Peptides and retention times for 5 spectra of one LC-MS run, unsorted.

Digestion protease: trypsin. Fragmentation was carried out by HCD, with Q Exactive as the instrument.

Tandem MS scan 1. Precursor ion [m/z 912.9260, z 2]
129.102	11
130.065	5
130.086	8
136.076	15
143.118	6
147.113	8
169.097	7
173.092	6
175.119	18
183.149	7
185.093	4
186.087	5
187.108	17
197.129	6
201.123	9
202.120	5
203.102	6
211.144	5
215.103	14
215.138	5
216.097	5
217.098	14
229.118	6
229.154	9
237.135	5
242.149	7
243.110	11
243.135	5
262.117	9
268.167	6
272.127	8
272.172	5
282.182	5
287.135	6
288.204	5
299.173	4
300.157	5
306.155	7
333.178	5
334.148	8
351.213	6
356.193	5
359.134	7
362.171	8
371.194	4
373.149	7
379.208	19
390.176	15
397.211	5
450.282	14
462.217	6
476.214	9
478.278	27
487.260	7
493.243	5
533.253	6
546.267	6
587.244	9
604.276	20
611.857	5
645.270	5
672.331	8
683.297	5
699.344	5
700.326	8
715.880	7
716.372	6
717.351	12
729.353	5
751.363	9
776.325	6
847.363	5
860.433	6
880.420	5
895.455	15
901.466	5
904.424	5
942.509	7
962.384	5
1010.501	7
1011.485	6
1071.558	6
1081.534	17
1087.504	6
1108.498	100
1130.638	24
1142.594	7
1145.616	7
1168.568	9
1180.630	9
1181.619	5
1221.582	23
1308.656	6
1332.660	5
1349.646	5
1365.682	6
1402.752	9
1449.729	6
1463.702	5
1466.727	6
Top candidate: DVFNQLPMEFAAEADK
Confidence: 0.99
Annotated peaks:
1108.498,y_10
1221.582,b_10
604.276,b_5
187.108,a_2
390.176,internal-FNQ
215.103,b_2
717.351,b_6
129.102,y_1-18
587.244,b_5-17
751.363,y_7
476.214,b_4
130.086,y_1-17
272.127,internal-AAE
147.113,y_1
700.326,b_6-17
362.171,b_3
533.253,y_5
462.217,y_4
356.193,internal-NQL
1349.646,y_12
333.178,y_3
904.424,precursor-17^2
1463.702,y_13
880.420,y_8
699.344,b_6-18
Eluted at 206.0 min

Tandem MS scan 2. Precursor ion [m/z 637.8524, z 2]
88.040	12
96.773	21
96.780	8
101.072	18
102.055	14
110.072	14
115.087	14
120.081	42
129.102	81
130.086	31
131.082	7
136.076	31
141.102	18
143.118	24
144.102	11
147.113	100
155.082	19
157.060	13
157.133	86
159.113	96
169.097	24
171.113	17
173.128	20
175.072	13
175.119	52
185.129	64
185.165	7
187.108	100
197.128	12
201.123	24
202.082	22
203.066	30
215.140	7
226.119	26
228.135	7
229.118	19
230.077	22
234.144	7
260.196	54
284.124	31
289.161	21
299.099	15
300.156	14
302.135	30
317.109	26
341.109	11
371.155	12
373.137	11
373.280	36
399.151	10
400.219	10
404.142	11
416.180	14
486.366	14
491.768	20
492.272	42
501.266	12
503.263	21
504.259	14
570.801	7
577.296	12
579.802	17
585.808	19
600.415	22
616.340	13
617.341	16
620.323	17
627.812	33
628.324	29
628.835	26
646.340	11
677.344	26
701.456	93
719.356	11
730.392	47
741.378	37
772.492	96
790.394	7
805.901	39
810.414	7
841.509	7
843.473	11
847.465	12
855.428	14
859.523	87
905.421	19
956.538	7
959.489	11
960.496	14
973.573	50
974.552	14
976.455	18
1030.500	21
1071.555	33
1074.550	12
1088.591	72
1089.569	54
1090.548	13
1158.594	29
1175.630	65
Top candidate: VSDNSATNLLIK
Confidence: 0.99
Annotated peaks:
187.108,b_2
147.113,y_1
159.113,a_2
772.492,y_7
701.456,y_6
859.523,y_8
129.102,y_1-18
1088.591,y_10
1175.630,y_11
260.196,y_2
973.573,y_9
373.280,y_3
1071.555,y_10-17
130.086,y_1-17
284.124,b_3-18
302.135,b_3
203.066,internal-SD
1158.594,y_11-17
317.109,internal-SDN
169.097,b_2-18
202.082,internal-NS
600.415,y_5
230.077,internal-DN
579.802,y_11-17^2
299.099,internal-SDN-18
486.366,y_4
416.180,b_4
175.072,internal-SD-28
88.040,imm. D
404.142,internal-SDNS
400.219,internal-ATNL
399.151,b_4-17
228.135,internal-NL
841.509,y_8-18
956.538,y_9-17
Eluted at 112.6 min

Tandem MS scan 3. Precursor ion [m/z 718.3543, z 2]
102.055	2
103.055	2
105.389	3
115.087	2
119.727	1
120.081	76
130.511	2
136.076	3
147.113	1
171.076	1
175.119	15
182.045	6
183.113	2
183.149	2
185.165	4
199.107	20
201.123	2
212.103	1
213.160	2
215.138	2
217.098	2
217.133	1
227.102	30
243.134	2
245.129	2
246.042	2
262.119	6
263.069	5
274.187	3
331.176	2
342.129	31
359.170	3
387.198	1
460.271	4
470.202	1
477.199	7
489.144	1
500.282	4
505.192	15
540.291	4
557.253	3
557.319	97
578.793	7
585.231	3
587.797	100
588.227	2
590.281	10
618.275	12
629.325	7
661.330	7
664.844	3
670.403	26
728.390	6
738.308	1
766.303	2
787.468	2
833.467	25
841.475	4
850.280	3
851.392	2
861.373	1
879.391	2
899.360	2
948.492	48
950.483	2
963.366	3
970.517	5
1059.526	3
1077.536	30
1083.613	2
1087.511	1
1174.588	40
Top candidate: GGFPEDYLPWVR
Confidence: 0.99
Annotated peaks:
587.797,y_9^2
557.319,y_4
120.081,imm. F
948.492,y_7
1174.588,y_9
342.129,internal-PED
1077.536,y_8
227.102,internal-PE
670.403,y_5
833.467,y_6
199.107,internal-PE-28
175.119,y_1
505.192,internal-PEDY
618.275,internal-PEDYL
661.330,y_10^2
578.793,y_9-18^2
262.119,b_3
540.291,y_4-17
460.271,y_3
1059.526,y_8-18
585.231,b_6-18
274.187,y_2
136.076,imm. Y
359.170,b_4
331.176,a_4
851.392,a_8
102.055,imm. E
879.391,b_8
245.129,internal-FP
766.303,b_7
217.133,internal-FP-28
861.373,b_8-18
470.202,b_5-18
738.308,a_7
Eluted at 204.7 min

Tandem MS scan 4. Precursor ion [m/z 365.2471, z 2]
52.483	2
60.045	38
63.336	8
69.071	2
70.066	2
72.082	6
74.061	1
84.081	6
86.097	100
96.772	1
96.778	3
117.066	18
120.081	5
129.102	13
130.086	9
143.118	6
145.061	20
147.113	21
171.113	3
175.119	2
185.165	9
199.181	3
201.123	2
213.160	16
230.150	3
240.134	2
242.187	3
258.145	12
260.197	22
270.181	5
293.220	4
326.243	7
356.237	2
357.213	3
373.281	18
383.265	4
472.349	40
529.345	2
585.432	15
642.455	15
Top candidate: SGIVLLK
Confidence: 0.99
Annotated peaks:
86.097,imm. L/I
472.349,y_4
60.045,a_1
260.197,y_2
147.113,y_1
145.061,b_2
373.281,y_3
117.066,a_2
213.160,internal-IV
642.455,y_6
585.432,y_5
129.102,y_1-18
258.145,b_3
130.086,y_1-17
185.165,internal-IV-28
326.243,internal-IVL
143.118,internal-GI-28
84.081,imm. K-17
72.082,imm. V
270.181,internal-GIV
293.220,y_5^2
383.265,internal-GIVL
357.213,b_4
230.150,a_3
171.113,internal-GI
242.187,y_2-18
240.134,b_3-18
356.237,precursor-18^2
Eluted at 102.2 min

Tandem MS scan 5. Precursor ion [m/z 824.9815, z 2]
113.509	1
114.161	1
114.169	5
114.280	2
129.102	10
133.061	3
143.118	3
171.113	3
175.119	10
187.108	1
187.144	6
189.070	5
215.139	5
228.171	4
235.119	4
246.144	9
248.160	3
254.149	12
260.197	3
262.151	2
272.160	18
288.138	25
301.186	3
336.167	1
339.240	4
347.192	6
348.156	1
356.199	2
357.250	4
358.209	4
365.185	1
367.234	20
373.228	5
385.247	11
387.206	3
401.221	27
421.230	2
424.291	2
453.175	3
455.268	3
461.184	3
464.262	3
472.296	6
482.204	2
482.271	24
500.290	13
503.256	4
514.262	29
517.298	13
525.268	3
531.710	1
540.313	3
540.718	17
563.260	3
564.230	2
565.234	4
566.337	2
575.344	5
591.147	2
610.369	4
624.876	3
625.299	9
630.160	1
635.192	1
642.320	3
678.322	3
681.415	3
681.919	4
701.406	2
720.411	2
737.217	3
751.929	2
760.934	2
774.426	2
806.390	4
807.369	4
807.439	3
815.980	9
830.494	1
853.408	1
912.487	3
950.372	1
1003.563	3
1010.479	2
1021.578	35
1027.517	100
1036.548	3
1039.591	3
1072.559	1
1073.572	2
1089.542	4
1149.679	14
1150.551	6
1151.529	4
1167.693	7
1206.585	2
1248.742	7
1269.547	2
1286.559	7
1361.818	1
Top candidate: GMVLVKPNSIKPHTK
Confidence: 0.99
Annotated peaks:
1021.578,y_9
401.221,b_4
288.138,b_3
482.271,y_4
1149.679,y_10
500.290,b_5
129.102,y_1-18
815.980,precursor-18^2
1167.693,b_11
1248.742,y_11
472.296,a_5
575.344,y_10^2
373.228,a_4
189.070,b_2
610.369,y_5
681.919,y_12^2+i
339.240,internal-IKP
540.313,internal-PNSIK
1003.563,y_9-18
624.876,y_11^2
1039.591,b_10
464.262,y_4-18
248.160,y_2
681.415,y_12^2
701.406,b_13^2
751.929,b_14^2
566.337,y_10-18^2
1361.818,y_12
336.167,internal-PHT
Eluted at 71.1 min